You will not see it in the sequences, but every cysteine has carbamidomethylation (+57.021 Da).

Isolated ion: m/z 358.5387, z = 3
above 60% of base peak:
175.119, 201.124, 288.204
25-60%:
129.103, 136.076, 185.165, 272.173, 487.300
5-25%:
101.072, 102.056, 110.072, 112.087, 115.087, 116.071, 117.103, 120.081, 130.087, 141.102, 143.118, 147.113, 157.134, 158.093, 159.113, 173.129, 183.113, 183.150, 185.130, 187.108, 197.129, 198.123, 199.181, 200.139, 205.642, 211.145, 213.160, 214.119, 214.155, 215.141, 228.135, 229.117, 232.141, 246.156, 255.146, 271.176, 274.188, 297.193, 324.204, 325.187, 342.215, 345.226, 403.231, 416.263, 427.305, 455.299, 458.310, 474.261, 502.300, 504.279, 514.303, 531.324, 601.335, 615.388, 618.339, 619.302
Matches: {"KVNIDTDLR": "99%"}
Modifications: none; Formula: C45H80N14O16; Theoretical neutral mass: 1072.5877 Da; Error: +6.1 ppm; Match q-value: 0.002; Precursor neutral mass: 1072.594 Da
Assignments: imm(R-NH3) 112.087 | y(1)-NH3 158.093 | y(1) 175.119 | b(2)-NH3 211.145 | y(2)-NH3 271.176 | y(2) 288.204 | b(3)-H2O 324.204 | b(3)-NH3 325.187 | b(3) 342.215 | y(3) 403.231 | a(4) 427.305 | b(4) 455.299 | y(4) 504.279 | y(5) 619.302

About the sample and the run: The protease used was trypsin. Fragmentation was carried out by HCD, with Q Exactive as the instrument.